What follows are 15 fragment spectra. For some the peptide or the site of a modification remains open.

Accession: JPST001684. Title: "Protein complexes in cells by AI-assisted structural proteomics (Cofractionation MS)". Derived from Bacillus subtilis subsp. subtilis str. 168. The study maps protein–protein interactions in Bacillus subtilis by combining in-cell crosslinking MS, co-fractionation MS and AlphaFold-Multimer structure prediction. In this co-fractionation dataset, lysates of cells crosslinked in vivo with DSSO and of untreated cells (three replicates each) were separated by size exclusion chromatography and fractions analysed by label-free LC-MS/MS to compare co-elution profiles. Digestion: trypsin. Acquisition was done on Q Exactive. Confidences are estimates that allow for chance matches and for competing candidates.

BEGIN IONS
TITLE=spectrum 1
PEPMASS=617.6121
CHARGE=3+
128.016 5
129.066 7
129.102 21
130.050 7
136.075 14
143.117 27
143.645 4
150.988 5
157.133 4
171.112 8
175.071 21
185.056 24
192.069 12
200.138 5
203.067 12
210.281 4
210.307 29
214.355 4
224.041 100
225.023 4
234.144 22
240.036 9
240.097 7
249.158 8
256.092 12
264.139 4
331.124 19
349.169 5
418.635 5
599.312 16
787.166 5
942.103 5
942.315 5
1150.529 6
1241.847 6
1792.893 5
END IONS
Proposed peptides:
  DSAGIEQYC[+71.0371]DVHIDSK, 0.90
Annotation:
y2 +SK: 234.144
y3 +D: 349.169
y5 +HI: 599.312
y9: 1150.529
b2 +DS: 203.067
b4 +AG: 331.124
y1-H2O: 129.102
b2-H2O: 185.056
b3-H2O: 256.092
a2: 175.071
immonium Y: 136.075

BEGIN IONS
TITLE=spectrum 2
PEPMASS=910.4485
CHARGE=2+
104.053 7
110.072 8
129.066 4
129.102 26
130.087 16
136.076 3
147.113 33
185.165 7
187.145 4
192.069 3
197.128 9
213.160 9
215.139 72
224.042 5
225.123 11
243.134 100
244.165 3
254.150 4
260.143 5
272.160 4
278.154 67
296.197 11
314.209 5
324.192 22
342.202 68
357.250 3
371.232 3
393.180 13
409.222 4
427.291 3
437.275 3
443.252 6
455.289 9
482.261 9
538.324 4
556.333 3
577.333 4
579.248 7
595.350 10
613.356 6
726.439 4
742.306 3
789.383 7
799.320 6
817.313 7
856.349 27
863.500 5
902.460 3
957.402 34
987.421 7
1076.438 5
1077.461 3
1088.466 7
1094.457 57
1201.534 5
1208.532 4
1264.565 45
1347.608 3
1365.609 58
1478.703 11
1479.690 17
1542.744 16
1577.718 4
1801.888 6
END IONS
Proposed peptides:
  EIVLTGIHTGGYGEDMK, 0.99
Precursor mass error: +0.1 ppm | Bond coverage: 13 of 16 | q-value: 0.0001
Annotation:
y1 +K: 147.113
y2 +M: 278.154
y3 +D: 393.180
y5 +GE: 579.248
y6 +Y: 742.306
y8 +GG: 856.349
y9 +T: 957.402
y10 +H: 1094.457
y12 +GI: 1264.565
y13 +T: 1365.609
y14 +L: 1478.703
y15(2+) +V: 789.383
b2 +EI: 243.134
b3 +V: 342.202
b4 +L: 455.289
b5 +T: 556.333
b6 +G: 613.356
b7 +I: 726.439
b8 +H: 863.500
b15: 1542.744
y1-H2O: 129.102
y1-NH3: 130.087
y2-H2O: 260.143
y10-H2O: 1076.438
y13-H2O: 1347.608
b2-H2O: 225.123
b3-H2O: 324.192
b4-H2O: 437.275
b5-H2O: 538.324
b6-H2O: 595.350
a2: 215.139
a3: 314.209
a4: 427.291
int IV-CO: 185.165
int IV: 213.160
int LTG-H2O: 254.150
int LTG: 272.160
int VLTG: 371.232
int TGIH: 409.222
immonium M: 104.053
immonium H: 110.072
immonium Y: 136.076

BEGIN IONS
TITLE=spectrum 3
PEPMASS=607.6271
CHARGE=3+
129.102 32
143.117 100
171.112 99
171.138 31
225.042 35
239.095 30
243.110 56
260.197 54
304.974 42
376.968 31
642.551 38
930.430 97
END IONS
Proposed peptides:
  NQLQDELDQTNFDLK, 0.60
  anything else, 0.40
Annotation:
y2 +LK: 260.197
b2 +NQ: 243.110
y1-H2O: 129.102

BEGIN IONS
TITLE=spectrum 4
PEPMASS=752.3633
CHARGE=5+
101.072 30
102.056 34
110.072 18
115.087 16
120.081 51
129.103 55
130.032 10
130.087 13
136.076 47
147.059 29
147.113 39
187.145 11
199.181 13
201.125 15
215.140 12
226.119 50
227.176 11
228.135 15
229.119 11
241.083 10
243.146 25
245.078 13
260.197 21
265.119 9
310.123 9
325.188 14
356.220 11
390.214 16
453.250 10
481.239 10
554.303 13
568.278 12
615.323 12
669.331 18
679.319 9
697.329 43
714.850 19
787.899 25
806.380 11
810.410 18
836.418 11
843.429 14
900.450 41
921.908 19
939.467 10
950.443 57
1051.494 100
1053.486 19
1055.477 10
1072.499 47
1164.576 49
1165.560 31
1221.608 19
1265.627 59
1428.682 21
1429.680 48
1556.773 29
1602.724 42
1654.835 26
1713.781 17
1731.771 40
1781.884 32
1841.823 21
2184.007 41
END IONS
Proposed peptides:
  ETIHSFLEDINKFPQVQEC[+71.0371]YTLTGSHDYMLK, 0.90
Annotation:
y1 +K: 147.113
y2 +L: 260.197
y4 +YM: 554.303
y5 +D: 669.331
y6 +H: 806.380
y8 +GS: 950.443
y9 +T: 1051.494
y10 +L: 1164.576
y11 +T: 1265.627
y12 +Y: 1428.682
y12(2+): 714.850
y13 +C[+71.0371]: 1602.724
y14 +E: 1731.771
y18: 2184.007
b4: 481.239
b5 +S: 568.278
b9: 1072.499
b13(2+): 787.899
b14(2+) +P: 836.418
b15(2+) +Q: 900.450
b19(2+): 1165.560
y1-H2O: 129.103
y1-NH3: 130.087
y14-H2O: 1713.781
y15-H2O: 1841.823
y15-NH3(2+): 921.908
b6-H2O: 697.329
b7-H2O: 810.410
b8-H2O: 939.467
b13-H2O: 1556.773
b14-NH3: 1654.835
b15-H2O: 1781.884
a1: 102.056
a4: 453.250
int TI-CO: 187.145
int DI-CO: 201.125
int TI: 215.140
int PQ: 226.119
int IN: 228.135
int DI: 229.119
int NK: 243.146
int ED: 245.078
int YT: 265.119
int PQV: 325.188
int NKF: 390.214
immonium Q: 101.072
immonium H: 110.072
immonium F: 120.081
immonium Y: 136.076

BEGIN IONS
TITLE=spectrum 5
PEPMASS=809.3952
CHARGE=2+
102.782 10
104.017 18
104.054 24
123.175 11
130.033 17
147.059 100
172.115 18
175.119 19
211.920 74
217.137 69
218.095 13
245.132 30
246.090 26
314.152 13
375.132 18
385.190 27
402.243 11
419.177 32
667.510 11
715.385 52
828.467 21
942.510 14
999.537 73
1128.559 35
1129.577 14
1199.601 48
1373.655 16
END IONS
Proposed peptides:
  MLC[+71.0371]AEGNINAQNLR, 0.90
Annotation:
y1 +R: 175.119
y3 +NL: 402.243
y6 +NAQ: 715.385
y7 +I: 828.467
y8 +N: 942.510
y9 +G: 999.537
y11 +AE: 1199.601
y12 +C[+71.0371]: 1373.655
b2 +ML: 245.132
b3 +C[+71.0371]: 419.177
a2: 217.137
int C[+71.0371]A-CO: 218.095
int C[+71.0371]A: 246.090
int C[+71.0371]AE: 375.132
immonium M: 104.054

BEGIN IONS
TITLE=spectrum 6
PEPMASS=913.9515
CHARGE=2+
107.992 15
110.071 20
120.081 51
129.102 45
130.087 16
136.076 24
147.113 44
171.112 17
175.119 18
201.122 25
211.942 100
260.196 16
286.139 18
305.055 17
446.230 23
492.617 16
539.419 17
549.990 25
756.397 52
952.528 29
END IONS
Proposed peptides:
  GLDINMGC[+71.0371]PVPNVAGNGK, 0.90
Annotation:
y1 +K: 147.113
y5: 446.230
y8 +PNV: 756.397
y10 +PV: 952.528
b2 +GL: 171.112
b3 +D: 286.139
y1-H2O: 129.102
y1-NH3: 130.087

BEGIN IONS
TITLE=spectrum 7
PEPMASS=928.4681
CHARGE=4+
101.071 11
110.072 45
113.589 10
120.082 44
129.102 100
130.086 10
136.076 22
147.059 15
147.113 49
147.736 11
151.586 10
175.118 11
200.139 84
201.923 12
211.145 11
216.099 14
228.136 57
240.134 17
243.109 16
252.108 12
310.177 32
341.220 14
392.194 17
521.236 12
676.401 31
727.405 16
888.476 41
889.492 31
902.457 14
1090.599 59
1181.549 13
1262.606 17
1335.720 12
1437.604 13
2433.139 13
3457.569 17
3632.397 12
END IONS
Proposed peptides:
  NLLEHDIVVGMIHNAFVSSC[+71.0371]SEVEKPDGPVLYK, 0.90
Annotation:
y1 +K: 147.113
y2 +Y: 310.177
y6: 676.401
y8 +PD: 888.476
b2 +NL: 228.136
b3 +L: 341.220
b10: 1090.599
b16(2+): 902.457
y1-H2O: 129.102
y1-NH3: 130.086
a2: 200.139
int HN: 252.108
immonium H: 110.072
immonium F: 120.082
immonium Y: 136.076

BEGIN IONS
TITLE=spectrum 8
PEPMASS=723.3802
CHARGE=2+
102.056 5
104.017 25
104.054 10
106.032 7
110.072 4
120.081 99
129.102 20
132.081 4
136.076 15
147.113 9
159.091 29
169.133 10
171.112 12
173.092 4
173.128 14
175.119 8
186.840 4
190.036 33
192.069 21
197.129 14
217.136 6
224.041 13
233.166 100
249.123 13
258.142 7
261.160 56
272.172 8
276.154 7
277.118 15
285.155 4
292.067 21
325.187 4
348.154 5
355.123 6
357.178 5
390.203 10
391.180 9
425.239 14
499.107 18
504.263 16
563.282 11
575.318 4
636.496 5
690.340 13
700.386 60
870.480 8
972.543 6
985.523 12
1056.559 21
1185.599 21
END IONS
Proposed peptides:
  LFEADGLPVIDEK, 0.99
Precursor mass error: +0.6 ppm | Bond coverage: 9 of 12 | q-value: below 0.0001
Annotation:
y1 +K: 147.113
y2 +E: 276.154
y3 +D: 391.180
y4 +I: 504.263
y6 +PV: 700.386
y8 +GL: 870.480
y9 +D: 985.523
y10 +A: 1056.559
y11 +E: 1185.599
b2 +LF: 261.160
b3 +E: 390.203
y1-H2O: 129.102
y2-H2O: 258.142
a2: 233.166
int PV-CO: 169.133
int GL: 171.112
int PV: 197.129
int FE-CO: 249.123
int FE: 277.118
int FEA: 348.154
int ADGL: 357.178
int PVID: 425.239
immonium E: 102.056
immonium F: 120.081

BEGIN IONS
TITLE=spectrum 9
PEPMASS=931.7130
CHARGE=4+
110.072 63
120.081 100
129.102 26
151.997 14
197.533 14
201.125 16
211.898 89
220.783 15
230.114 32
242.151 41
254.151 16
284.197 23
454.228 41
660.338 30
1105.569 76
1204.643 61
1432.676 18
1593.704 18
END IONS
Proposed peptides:
  QTIQMFIDGAFDELHLVYNHFVSAITQEVTEK, 0.60
  anything else, 0.40
Annotation:
y10: 1105.569
y11 +V: 1204.643
b2 +QT: 230.114
y1-H2O: 129.102
b4-NH3: 454.228
int VT: 201.125
int IQ: 242.151
immonium H: 110.072
immonium F: 120.081

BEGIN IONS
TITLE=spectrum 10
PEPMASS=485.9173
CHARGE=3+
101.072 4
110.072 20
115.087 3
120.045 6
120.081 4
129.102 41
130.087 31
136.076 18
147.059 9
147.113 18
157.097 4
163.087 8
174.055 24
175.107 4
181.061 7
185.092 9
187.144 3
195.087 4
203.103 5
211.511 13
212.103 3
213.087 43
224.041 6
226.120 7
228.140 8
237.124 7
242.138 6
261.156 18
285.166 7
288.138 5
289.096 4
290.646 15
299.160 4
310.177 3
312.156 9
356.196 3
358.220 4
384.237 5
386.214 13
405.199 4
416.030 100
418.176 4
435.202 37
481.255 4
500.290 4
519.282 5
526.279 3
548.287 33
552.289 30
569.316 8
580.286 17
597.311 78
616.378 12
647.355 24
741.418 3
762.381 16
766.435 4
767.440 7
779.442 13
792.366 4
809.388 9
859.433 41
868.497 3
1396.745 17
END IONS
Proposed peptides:
  AGRTPNPDVLC[+71.0371]NK, 0.90
Annotation:
y1 +K: 147.113
y2 +N: 261.156
y3 +C[+71.0371]: 435.202
y4 +L: 548.287
y5 +V: 647.355
y6 +D: 762.381
y7 +P: 859.433
b3 +AGR: 285.166
b4 +T: 386.214
b5(2+) +P: 242.138
b6 +N: 597.311
b6(2+): 299.160
b8 +PD: 809.388
b8(2+): 405.199
y1-H2O: 129.102
y1-NH3: 130.087
y3-NH3: 418.176
b6-NH3: 580.286
b6-NH3(2+): 290.646
b8-NH3: 792.366
a2: 101.072
a4: 358.220
a6: 569.316
int PD-CO: 185.092
int PN: 212.103
int PD: 213.087
int LC[+71.0371]: 288.138
int C[+71.0371]N: 289.096
int PDV: 312.156

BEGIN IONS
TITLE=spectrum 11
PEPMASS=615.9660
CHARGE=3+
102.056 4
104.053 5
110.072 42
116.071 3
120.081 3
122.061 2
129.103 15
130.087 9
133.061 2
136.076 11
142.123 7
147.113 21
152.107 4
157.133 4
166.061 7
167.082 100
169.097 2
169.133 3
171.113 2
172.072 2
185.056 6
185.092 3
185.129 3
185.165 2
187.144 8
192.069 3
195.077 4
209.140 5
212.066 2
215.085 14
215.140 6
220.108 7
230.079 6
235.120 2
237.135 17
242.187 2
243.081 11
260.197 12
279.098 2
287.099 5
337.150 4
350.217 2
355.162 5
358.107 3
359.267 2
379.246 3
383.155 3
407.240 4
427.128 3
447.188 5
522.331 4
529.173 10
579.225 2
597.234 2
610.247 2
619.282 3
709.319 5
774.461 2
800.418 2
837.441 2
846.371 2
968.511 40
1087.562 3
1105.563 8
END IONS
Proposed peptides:
  (pyro)-QMDNGLVHPAYDYVLK, 0.99
Precursor mass error: -0.3 ppm | Bond coverage: 10 of 15 | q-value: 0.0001
Annotation:
y1 +K: 147.113
y2 +L: 260.197
y3 +V: 359.267
y4 +Y: 522.331
y6 +YD: 800.418
y8 +PA: 968.511
y9 +H: 1105.563
b2 +(pyro)-QM: 243.081
b3 +D: 358.107
b5 +NG: 529.173
y1-H2O: 129.103
y1-NH3: 130.087
y2-H2O: 242.187
y9-H2O: 1087.562
a2: 215.085
int PA: 169.097
int GL: 171.113
int NG: 172.072
int VH-CO: 209.140
int DN: 230.079
int HP: 235.120
int VH: 237.135
int YD: 279.098
int DNG: 287.099
int LVH: 350.217
int GLVH: 407.240
int PAYD: 447.188
int PAYDYV: 709.319
immonium M: 104.053
immonium H: 110.072
immonium Y: 136.076

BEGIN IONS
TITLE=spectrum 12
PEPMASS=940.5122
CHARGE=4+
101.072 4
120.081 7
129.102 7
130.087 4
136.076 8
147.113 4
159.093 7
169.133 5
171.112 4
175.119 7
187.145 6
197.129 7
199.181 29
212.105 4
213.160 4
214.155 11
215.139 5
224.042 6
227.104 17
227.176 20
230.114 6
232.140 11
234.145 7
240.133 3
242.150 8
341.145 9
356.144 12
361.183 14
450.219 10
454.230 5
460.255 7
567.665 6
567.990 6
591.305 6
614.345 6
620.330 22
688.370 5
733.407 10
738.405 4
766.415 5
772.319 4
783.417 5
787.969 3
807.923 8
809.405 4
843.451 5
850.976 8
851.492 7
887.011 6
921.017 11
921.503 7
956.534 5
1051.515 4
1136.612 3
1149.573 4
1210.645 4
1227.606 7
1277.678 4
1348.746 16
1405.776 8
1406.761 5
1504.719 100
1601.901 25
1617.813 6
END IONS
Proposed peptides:
  LIAGVDEVGRGPLAGPVVASAVILPEEC[+71.0371]EILGLTDSK, 0.90
Annotation:
y1 +K: 147.113
y2 +S: 234.145
y4 +TD: 450.219
y6 +GL: 620.330
y7 +L: 733.407
y10 +C[+71.0371]EI: 1149.573
y13 +PEE: 1504.719
y14 +L: 1617.813
y14(2+): 809.405
b2 +LI: 227.176
b14: 1348.746
b15 +G: 1405.776
b17 +PV: 1601.901
b18(2+) +V: 850.976
y1-H2O: 129.102
y1-NH3: 130.087
b20-H2O(2+): 921.017
b20-NH3(2+): 921.503
b21-H2O(2+): 956.534
a2: 199.181
int PV-CO: 169.133
int VA: 171.112
int LT-CO: 187.145
int PV: 197.129
int ASA-H2O: 212.105
int VI: 213.160
int LT: 215.139
int PE: 227.104
int ASA: 230.114
int IAG: 242.150
int PEE: 356.144
int PEEC[+71.0371]EI: 772.319

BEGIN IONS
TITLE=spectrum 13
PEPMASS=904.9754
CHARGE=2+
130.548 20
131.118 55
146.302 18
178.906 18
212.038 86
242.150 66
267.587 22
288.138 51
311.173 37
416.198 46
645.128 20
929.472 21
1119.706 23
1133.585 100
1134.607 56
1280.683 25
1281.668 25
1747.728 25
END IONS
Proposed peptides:
  IQC[+71.0371]LFPGFQLLEAMK, 0.90
Annotation:
y10: 1133.585
y11 +F: 1280.683
b2 +IQ: 242.150
b3 +C[+71.0371]: 416.198

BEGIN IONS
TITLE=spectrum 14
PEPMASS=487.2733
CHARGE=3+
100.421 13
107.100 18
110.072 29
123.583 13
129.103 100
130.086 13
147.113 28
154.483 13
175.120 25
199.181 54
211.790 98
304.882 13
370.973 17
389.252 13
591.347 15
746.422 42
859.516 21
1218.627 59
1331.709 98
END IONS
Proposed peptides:
  KINRPMETTITR, 0.90
Precursor mass error: +0.3 ppm | Bond coverage: 5 of 11 | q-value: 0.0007
Annotation:
y1 +R: 175.120
y3 +IT: 389.252
y5 +TT: 591.347
y10: 1218.627
y11 +I: 1331.709

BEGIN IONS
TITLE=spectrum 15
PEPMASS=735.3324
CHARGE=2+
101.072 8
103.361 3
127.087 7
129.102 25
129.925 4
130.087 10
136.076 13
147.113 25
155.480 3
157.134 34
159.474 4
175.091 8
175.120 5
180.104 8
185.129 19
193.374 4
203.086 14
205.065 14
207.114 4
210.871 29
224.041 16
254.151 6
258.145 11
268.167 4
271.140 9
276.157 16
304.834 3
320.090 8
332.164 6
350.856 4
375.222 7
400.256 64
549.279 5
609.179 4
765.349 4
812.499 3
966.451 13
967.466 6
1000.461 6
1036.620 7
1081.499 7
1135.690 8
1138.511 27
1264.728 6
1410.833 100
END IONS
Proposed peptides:
  ALM(ox)GDSSDNYPGVK, 0.90
Precursor mass error: -0.1 ppm | Bond coverage: 6 of 13 | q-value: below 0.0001
Annotation:
y1 +K: 147.113
y4 +PGV: 400.256
y9: 966.451
y10 +D: 1081.499
y11 +G: 1138.511
b2 +AL: 185.129
b3 +M(ox): 332.164
y1-H2O: 129.102
y1-NH3: 130.087
b3-CH4SO: 268.167
a2: 157.134
int PGV: 254.151
int M(ox)GD: 320.090
immonium Y: 136.076